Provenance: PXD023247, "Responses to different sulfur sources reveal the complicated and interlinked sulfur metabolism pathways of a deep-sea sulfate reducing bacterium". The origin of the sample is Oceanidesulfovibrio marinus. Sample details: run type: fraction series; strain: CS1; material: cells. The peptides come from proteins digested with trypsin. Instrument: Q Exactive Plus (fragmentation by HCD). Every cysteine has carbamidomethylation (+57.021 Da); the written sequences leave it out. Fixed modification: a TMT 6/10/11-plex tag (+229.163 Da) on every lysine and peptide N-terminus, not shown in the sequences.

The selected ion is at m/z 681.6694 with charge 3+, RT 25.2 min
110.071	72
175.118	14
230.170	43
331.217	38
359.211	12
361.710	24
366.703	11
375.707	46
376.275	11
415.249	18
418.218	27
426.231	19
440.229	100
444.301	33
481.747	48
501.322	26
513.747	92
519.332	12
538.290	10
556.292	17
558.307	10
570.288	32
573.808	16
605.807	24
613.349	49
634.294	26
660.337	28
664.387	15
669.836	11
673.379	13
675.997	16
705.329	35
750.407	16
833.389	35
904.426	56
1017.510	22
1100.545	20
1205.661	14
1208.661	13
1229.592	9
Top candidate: NAPTHEM(+15.99)LAQASEWGR (0.99)
Modified residues: oxidation on M7; Formula: C84[13C]4H136N25[15N]O28S; Monoisotopic mass: 2041.9843 Da; Precursor error: +1.0 ppm; Cleavages seen: 11 of 15; Source protein: FprA family A-type flavoprotein (DQK91_13865, A0A6P1ZEH7); Neutral mass: 2041.986 Da; Stretches of unproven order: N1-A2, P3-T4, S12-E13, W14-G15
Annotation: 110.071 [Imm-H], 175.118 [y1], 230.170 [whole tag], 366.703 [b5-H2O 2+], 375.707 [b5 2+], 415.249 [b2], 418.218 [y3], 440.229 [b6 2+], 513.747 [b7 2+], 570.288 [b8 2+], 605.807 [b9 2+], 613.349 [b4], 634.294 [y5], 660.337 [p-CH4SO 3+], 669.836 [b10 2+], 675.997 [p-NH3 3+], 705.329 [y6], 750.407 [b5], 833.389 [y7], 904.426 [y8], 1017.510 [y9], 1100.545 [y10-CH4SO], 1229.592 [y11-CH4SO]